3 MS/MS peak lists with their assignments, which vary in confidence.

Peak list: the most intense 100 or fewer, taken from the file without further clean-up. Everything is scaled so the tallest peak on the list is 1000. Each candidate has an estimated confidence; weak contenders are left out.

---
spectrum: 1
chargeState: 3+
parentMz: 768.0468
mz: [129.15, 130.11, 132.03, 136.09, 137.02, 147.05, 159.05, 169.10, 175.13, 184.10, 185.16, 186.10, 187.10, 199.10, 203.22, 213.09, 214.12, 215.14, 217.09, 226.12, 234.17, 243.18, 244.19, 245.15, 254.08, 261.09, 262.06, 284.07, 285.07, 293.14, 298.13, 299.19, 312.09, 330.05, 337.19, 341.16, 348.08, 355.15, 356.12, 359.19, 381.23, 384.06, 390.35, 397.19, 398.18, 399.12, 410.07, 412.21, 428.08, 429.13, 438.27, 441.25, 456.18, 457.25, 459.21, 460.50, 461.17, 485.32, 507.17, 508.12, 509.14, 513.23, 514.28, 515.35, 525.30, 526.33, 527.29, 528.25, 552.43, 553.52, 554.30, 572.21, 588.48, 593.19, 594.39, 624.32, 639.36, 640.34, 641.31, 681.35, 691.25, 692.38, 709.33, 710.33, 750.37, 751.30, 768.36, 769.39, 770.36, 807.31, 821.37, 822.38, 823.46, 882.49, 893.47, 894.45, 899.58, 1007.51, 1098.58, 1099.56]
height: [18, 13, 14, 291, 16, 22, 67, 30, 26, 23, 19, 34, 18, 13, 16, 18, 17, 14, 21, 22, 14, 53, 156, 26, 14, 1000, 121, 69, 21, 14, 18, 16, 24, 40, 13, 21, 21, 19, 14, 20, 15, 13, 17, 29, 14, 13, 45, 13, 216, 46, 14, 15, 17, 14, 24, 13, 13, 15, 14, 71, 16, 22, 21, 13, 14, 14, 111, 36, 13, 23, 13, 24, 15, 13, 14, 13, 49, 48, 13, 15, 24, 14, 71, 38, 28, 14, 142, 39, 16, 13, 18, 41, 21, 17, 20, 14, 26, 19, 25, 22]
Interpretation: unknown

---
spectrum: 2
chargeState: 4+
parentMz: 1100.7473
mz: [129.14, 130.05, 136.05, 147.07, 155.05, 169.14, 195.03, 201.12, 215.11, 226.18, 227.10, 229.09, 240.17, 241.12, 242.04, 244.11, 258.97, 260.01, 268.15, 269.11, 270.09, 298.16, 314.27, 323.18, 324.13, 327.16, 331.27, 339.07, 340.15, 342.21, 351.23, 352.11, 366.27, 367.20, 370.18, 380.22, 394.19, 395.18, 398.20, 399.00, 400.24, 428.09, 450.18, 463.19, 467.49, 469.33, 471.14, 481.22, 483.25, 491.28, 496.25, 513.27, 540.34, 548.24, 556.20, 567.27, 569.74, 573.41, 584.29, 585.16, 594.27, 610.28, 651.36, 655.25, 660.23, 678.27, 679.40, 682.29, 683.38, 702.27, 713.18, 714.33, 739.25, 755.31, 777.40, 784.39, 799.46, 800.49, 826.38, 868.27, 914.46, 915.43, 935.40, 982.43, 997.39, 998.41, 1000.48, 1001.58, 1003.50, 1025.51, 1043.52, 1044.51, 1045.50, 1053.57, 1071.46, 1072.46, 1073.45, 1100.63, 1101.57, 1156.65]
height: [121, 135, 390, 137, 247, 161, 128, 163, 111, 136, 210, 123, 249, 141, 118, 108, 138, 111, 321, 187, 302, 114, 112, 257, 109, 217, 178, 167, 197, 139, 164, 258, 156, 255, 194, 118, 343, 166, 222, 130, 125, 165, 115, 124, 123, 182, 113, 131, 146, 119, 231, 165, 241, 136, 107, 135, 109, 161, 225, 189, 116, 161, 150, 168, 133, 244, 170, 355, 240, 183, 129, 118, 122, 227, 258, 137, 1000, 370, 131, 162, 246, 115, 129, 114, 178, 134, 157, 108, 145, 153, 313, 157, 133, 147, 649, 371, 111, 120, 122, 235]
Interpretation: none found

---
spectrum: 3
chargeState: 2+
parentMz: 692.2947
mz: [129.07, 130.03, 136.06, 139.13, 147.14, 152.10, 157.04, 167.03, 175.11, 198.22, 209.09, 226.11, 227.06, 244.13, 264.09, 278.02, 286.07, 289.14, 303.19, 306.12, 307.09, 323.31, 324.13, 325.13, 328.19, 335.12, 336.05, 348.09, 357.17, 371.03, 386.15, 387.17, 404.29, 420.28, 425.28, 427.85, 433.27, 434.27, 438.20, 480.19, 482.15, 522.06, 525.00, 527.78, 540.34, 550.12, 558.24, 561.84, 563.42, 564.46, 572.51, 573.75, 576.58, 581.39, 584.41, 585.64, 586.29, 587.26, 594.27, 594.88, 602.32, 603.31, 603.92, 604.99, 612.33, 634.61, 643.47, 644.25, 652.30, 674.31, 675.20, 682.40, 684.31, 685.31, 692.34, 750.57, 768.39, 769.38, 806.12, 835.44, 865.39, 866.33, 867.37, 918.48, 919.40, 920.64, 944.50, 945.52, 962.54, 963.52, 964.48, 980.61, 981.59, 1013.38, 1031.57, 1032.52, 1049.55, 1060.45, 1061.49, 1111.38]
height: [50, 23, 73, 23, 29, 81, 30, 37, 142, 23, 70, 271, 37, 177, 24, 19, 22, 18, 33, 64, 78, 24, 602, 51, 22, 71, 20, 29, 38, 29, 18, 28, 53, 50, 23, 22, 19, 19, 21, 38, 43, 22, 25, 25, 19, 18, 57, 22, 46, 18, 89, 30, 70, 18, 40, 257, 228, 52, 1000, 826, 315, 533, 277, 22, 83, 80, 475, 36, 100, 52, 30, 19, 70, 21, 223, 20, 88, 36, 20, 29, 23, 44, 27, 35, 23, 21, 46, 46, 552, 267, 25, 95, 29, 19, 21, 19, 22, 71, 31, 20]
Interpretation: RS(ph)PPPS(ph)PTTQR (95%); else RS(ph)PPPSPT(ph)TQR (5%)
The site of the modification is ambiguous.
Bond coverage: 6 of 10
Fragment ions (best match): a1+ = 129.07, y1+ = 175.11, b2-H3PO4+ = 226.11, y2+ = 303.19, b2-H2O+ = 306.12, b2-NH3+ = 307.09, b3-H3PO4+ = 323.31, b2+ = 324.13, y3-NH3+ = 387.17, y3+ = 404.29, b4-H3PO4+ = 420.28, y5-H2O+ = 584.41, y5+ = 602.32, precursor-H3PO4++ = 643.47, b6-H3PO4+ = 684.31, b6-H3PO4+ 13C = 685.31, y7-H3PO4+ = 768.39, y8-H3PO4+ = 865.39, y7+ = 866.33, y7+ 13C = 867.37, y9-H3PO4+ = 962.54, y9+ = 1060.45, y9+ 13C = 1061.49

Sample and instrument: The sample originates from Mus musculus. The instrument used was Orbitrap Fusion Lumos. Expect fragment mass errors of up to 0.5 m/z.